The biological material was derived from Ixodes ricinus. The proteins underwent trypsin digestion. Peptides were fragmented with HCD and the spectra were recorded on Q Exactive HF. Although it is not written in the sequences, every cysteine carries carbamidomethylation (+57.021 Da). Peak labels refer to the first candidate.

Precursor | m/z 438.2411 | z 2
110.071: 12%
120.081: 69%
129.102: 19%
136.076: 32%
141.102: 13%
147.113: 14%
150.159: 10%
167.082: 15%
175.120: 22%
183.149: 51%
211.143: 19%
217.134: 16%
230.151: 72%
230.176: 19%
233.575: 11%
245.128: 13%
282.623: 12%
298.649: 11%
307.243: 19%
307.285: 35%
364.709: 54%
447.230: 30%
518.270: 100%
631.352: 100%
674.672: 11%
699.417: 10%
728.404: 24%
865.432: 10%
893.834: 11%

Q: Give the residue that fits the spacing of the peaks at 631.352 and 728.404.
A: The gap equals 97.052 and corresponds to proline (P), which has a residue mass of 97.053.

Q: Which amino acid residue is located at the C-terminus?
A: Arginine, i.e. R.

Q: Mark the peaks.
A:
y1 +R 175.120
y4 +ANS 447.230
y5 +A 518.270
y6 +L 631.352
y7 +P 728.404
y7++ 364.709
b2 +FP 245.128
a2 217.134
int(PL-CO) 183.149
int(PL) 211.143
F immonium 120.081

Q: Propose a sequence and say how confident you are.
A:
1) FPLAANSR [99%]

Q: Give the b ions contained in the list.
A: b2.

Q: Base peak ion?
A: m/z 631.352: y6, the last 6 residues (LAANSR), charge 1+.